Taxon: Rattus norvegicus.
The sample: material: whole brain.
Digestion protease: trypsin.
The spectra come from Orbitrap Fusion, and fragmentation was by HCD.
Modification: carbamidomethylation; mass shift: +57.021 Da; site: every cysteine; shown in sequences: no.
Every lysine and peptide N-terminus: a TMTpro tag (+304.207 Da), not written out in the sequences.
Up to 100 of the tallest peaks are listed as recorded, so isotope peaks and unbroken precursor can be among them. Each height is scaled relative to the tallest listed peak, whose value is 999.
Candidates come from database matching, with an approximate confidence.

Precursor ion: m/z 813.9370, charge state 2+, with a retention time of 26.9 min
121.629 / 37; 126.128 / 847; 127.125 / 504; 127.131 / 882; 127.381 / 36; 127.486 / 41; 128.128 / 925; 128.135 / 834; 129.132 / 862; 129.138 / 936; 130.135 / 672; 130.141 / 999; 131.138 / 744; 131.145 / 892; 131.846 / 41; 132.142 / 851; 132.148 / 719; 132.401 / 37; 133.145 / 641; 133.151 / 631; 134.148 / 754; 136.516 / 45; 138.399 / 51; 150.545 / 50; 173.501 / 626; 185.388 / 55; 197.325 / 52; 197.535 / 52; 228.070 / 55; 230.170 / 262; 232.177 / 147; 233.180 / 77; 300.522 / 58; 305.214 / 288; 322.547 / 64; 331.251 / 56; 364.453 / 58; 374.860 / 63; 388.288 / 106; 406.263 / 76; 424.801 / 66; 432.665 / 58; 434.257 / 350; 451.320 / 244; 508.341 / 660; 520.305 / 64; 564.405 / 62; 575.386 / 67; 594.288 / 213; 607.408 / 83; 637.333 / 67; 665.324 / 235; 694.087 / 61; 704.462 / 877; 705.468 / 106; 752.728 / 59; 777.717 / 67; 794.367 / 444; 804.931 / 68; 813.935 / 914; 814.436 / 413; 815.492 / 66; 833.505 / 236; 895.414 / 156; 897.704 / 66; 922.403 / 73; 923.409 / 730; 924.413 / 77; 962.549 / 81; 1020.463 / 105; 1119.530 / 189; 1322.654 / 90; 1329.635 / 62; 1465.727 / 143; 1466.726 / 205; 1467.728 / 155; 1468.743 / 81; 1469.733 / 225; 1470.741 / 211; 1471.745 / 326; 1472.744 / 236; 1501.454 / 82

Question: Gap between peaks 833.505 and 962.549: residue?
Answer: The two peaks differ by 129.044; this matches glutamate (E), residue mass 129.043.

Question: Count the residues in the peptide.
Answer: The peptide has 9 residues.

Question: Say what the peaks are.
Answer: y1 (451.320) | y2 (508.341) | y3 (607.408) | y4 (704.462) | y5 (833.505) | y6 (962.549) | b1 (434.257) | b2 (594.288) | b3 (665.324) | b4 (794.367) | b5 (923.409) | b6 (1020.463) | b7 (1119.530) | a1 (406.263) | a3 (637.333) | a5 (895.414) | precursor-H2O 2+ (804.931) | precursor 2+ (813.935) | whole tag (305.214) | tag reporter (126.128) | tag reporter (127.125) | tag reporter (127.131) | tag reporter (128.128) | tag reporter (128.135) | tag reporter (129.132) | tag reporter (129.138) | tag reporter (130.135) | tag reporter (130.141) | tag reporter (131.138) | tag reporter (131.145) | tag reporter (132.142) | tag reporter (132.148) | tag reporter (133.145) | tag reporter (133.151) | tag reporter (134.148) | y4 M+1 (705.468) | precursor 2+ M+1 (814.436) | b5 M+1 (924.413)

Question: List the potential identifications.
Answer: ECAEEPVGK
Est. probability: 0.99

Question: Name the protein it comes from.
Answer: Golgi apparatus protein 1 (Glg1, Q62638), residues 181 to 189.

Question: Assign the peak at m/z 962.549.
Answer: What appears at m/z 962.549 is y6, namely the last 6 residues (EEPVGK), charge 1+.

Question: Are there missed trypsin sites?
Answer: Zero.